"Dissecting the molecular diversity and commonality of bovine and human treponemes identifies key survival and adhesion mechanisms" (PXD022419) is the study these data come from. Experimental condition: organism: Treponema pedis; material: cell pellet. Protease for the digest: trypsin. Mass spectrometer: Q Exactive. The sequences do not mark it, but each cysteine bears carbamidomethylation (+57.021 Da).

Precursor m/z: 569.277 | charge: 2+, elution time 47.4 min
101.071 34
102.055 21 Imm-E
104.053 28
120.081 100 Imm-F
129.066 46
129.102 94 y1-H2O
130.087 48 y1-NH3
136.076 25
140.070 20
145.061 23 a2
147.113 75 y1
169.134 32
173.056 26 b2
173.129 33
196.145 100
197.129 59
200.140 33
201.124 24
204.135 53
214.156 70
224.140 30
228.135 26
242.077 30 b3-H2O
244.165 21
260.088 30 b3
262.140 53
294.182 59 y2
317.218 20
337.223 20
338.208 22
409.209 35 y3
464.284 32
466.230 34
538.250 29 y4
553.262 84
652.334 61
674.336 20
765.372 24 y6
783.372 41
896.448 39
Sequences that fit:
- DGSLNIEDFK [high]
Modified residues: none
Chemical formula: C49H76N12O19
Calculated mass: 1136.5350 Da
Intensity explained: 36%
From protein: Cysteine desulfurase (TPE_0457, S5ZY64)
Precursor neutral mass: 1136.539 Da
Probable second peptide in the scan: QLLMVSGFDK, charge 2, m/z 569.30; its peaks: y2 (262.140), y4 (466.230), y5 (553.262), y6 (652.334), y7 (783.372)